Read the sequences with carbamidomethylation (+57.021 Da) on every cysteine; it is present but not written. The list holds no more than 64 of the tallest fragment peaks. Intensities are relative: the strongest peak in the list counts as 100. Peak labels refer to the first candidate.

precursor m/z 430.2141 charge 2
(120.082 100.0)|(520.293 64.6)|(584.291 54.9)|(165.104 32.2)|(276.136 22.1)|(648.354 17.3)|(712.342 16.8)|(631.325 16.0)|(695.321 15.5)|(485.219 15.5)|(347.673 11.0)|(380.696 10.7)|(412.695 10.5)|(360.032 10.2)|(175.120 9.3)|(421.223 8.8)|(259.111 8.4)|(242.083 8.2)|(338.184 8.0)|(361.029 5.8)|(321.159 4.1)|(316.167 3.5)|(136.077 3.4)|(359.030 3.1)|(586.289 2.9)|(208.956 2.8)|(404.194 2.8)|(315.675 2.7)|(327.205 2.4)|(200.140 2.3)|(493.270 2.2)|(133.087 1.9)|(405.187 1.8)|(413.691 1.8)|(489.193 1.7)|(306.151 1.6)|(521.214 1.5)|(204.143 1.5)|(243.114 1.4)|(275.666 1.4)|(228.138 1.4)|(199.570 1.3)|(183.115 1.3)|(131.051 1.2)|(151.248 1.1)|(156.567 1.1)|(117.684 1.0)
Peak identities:
  175.120 y1
  338.184 y2
  485.219 y3
  584.291 y4
  712.342 y5
  276.136 b2
  321.159 y2-17
  421.223 y3-64
  520.293 y4-64
  648.354 y5-64
  695.321 y5-17
  259.111 b2-17
  200.140 int. QV-28
  228.138 int. QV
  120.082 immonium F
  136.077 immonium Y
Top candidate: FQVM[+15.9949]YR - confident, 99%
Elemental formula: C39H58N10O10S
Precursor mass error: +9.1 ppm
Source protein: Transforming growth factor-beta receptor-associated protein 1 (TGFBRAP1, Q8WUH2)
Protein positions: 345-350
Taxon: Homo sapiens

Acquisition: Biological source: Homo sapiens. Proteolysis: trypsin. Fragmentation technique: HCD.